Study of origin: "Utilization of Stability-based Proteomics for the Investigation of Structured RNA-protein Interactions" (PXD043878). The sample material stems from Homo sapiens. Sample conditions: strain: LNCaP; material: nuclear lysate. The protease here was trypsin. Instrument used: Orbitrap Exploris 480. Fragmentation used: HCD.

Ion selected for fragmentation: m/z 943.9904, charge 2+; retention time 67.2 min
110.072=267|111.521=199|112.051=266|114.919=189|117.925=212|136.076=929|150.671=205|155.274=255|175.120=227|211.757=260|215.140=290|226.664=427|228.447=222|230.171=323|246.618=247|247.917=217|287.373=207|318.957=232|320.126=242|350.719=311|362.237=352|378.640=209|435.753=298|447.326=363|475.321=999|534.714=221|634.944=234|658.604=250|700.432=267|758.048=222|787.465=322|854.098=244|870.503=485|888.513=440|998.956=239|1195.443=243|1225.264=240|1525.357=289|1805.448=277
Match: [TMTpro]-GLPQSTISFDGIYAN
Reliability: favoured, 80%
Other contenders: something else (outside chance, 20%)
Identified fragments: b2+ = 475.321; Y immonium = 136.076; b6-H2O+ = 870.503; b6+ = 888.513; a2+ = 447.326; b1+ = 362.237; b5+ = 787.465; b4+ = 700.432; int. FDG = 320.126